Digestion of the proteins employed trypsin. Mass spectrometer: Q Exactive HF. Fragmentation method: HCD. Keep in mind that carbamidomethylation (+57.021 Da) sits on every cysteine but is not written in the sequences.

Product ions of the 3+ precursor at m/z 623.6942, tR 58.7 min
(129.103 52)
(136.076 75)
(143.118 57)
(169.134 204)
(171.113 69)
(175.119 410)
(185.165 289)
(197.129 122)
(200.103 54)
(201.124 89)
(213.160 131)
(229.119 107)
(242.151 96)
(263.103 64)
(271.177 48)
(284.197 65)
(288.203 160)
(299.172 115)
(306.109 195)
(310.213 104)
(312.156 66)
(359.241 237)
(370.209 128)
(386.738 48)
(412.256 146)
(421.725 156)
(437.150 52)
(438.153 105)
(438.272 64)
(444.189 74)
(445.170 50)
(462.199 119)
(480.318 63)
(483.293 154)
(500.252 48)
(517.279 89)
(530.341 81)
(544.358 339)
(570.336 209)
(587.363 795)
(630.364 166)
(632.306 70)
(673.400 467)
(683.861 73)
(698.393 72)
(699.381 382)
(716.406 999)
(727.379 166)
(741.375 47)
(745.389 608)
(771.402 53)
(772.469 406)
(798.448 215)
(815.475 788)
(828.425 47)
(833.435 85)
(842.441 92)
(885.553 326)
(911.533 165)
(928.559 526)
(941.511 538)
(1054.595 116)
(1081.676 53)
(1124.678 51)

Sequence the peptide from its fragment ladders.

Precursor m/z 623.6942, charge 3+, neutral mass 1868.061 Da.

y fragments, read from the C-terminus, starting with one water and one proton (19.018):
y1 175.119: +156.101 = R
y2 288.203: +113.084 = L/I
y3 359.241: +71.038 = A
y4 530.341: +171.100 = K(+43.01)
y5 587.363: +57.022 = G
y6 716.406: +129.043 = E
y7 815.475: +99.069 = V
y8 928.559: +113.084 = L/I
y10 1124.678: +196.119 = a gap that may be P + V (this step gives no order)
Delta (MH+ - last y): 744.39 = a gap (residues unknown)

b series, read from the N-terminus, beginning at a proton (1.007):
b2 171.113: +170.106 = a gap that may be A + V, or G + L/I (this step gives no order)
b3 284.197: +113.084 = L/I
b4 412.256: +128.059 = Q
b5 483.293: +71.037 = A
b6 630.364: +147.071 = F
b7 745.389: +115.025 = D
b8 842.441: +97.052 = P
b9 941.511: +99.070 = V
b10 1054.595: +113.084 = L/I

Result: <gap 170.106>LQAFDPVLVEGK[Carbamyl]ALR, incomplete where a mass is shown. Read L as L or I.

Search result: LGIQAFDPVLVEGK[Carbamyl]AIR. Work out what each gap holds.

Gap 170.106 -> LG (170.106)
The peptide's calculated mass is 1868.052 Da.

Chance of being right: 0.90
Matched peaks:
y6: 716.41
y5: 587.36
y7: 815.48
b7: 745.39
b9: 941.51
y8: 928.56
y1: 175.12
y6-NH3: 699.38
VL-CO internal: 185.17
y3: 359.24
y7-NH3: 798.45
y5-NH3: 570.34
PV-CO internal: 169.13
b6: 630.36
b7-H2O: 727.38
y8-NH3: 911.53
y2: 288.20
b5: 483.29
b4: 412.26
VL internal: 213.16
GIQA internal: 370.21
PV internal: 197.13
QAFD internal: 462.20
b10: 1054.60
GIQ internal: 299.17
VE internal: 229.12
PVL internal: 310.21
IQ internal: 242.15
b8: 842.44
VE-CO internal: 201.12
y4: 530.34
y6-H2O: 698.39
b2: 171.11
DPV internal: 312.16
b3: 284.20
FD internal: 263.10
a2: 143.12
QA internal: 200.10
y10: 1124.68
y2-NH3: 271.18